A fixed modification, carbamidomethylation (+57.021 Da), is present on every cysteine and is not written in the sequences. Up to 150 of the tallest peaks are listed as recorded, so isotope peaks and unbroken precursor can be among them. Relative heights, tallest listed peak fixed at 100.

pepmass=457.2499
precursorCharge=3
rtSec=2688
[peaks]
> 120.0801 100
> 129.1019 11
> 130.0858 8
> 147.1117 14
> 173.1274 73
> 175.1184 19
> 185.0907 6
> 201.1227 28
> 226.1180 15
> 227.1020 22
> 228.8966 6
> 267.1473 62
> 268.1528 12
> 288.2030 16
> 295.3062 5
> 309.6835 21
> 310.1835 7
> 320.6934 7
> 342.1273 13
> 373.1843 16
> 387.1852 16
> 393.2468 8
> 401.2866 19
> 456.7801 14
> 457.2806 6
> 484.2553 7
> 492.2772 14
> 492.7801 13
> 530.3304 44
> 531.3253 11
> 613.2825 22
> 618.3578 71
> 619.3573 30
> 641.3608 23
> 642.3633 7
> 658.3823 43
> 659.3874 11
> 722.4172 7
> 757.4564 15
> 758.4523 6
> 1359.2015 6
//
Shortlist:
1. SLADPEVQEILR (secure, 99%)
Molecular formula: C59H100N16O21
Theoretical neutral mass: 1368.7249 Da
Error: +2.2 ppm
Bond coverage: 8 of 11
Protein match: Stress-induced-phosphoprotein 1 (sti-1, O16259)
Species: Caenorhabditis elegans
Residues whose order the peaks leave open: S1-L2, A3-D4, P5-E6
Matched peaks: y1 +R (175.1184); y2 +L (288.2030); y3 +I (401.2866); y4 +E (530.3304); y5 +Q (658.3823); y6 +V (757.4564); y8++ +PE (492.2772); b2 +SL (201.1227); b4 +AD (387.1852); b6 +PE (613.2825); y5-NH3 (641.3608); y5-H2O++ (320.6934); a2 (173.1274); int(PE) (227.1020); int(DPE) (342.1273); y8++ 13C (492.7801); y5-NH3 13C (642.3633); y5 13C (659.3874)

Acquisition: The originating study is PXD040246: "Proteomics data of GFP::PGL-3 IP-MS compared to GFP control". Origin (species): Caenorhabditis elegans. Enzymatic digestion was performed using trypsin. How were the spectra acquired? On Orbitrap Exploris 480, using HCD.